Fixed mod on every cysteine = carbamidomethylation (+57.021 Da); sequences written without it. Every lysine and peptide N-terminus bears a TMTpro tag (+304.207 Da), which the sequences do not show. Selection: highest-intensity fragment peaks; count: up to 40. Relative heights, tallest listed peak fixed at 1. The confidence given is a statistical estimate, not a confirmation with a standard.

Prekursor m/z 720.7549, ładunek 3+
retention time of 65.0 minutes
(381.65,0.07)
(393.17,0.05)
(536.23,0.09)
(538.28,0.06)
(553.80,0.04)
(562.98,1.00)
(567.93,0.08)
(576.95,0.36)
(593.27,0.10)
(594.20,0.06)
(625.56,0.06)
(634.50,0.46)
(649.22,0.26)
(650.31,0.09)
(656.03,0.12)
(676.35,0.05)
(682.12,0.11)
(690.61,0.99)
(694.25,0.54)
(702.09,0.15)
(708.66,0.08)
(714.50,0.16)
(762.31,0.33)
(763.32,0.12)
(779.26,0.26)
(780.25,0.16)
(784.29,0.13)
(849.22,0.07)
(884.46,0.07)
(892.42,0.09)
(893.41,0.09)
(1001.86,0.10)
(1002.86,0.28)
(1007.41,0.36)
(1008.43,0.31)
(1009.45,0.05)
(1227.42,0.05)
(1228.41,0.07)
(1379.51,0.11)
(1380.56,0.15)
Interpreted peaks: [(714.50, "y4-H2O"), (762.31, "b4"), (763.32, "b4 iso1")]
Peptide matches:
1) NITEPIITLEGHSK: 60%
Measured neutral mass: 2159.243 Da

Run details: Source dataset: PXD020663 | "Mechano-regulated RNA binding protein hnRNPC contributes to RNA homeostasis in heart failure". The sample was taken from Homo sapiens. The study asks how extracellular matrix remodelling in heart failure changes the RNA-binding protein hnRNPC, its localisation to the sarcomeric Z-disk, and alternative splicing. The proteomics part uses hnRNPC immunoprecipitation and TMT-labelled quantitative proteomics. Enzyme used for proteolysis: trypsin. Which instrument and fragmentation? Orbitrap Fusion Lumos and CID. Fragment m/z values are accurate only to about 0.5.